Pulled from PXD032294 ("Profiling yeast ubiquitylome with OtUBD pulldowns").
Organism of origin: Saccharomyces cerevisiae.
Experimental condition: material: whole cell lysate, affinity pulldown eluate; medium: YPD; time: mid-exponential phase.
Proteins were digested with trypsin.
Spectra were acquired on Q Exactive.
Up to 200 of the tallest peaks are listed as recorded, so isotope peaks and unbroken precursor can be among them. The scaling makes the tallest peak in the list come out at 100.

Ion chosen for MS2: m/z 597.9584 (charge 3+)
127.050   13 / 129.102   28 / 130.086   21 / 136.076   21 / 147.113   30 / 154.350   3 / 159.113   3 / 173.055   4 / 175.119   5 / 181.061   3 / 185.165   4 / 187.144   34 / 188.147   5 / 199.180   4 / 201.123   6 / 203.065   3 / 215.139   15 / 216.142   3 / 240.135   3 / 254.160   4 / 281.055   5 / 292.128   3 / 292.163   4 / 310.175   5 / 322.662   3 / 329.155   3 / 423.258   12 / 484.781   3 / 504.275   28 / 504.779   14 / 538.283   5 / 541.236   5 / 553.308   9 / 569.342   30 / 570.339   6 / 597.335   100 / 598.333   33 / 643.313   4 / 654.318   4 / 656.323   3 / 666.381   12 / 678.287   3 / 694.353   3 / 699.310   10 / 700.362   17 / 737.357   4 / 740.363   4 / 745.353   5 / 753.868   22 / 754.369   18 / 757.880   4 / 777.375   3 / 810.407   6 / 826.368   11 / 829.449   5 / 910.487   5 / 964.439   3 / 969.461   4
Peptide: GDIGDRPDHYKDLYK - secure, 99%
Mods: none; Elemental formula: C79H118N22O26; Calculated monoisotopic mass: 1790.8588 Da; Precursor mass error: -3.0 ppm; Matched intensity: 34%; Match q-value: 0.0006; Species: Saccharomyces cerevisiae; Order not shown by the fragments: G1-D2, G4-D8
Fragment ions: 129.102 = y1-H2O; 130.086 = y1-NH3; 136.076 = immonium Y; 147.113 = y1; 173.055 = b2; 292.163 = y2-H2O; 310.175 = y2; 329.155 = internal GDR; 423.258 = y3; 538.283 = y4; 666.381 = y5; 745.353 = y12-NH3++; 753.868 = y12++; 754.369 = y12++ iso1; 810.407 = y13++; 826.368 = b8; 829.449 = y6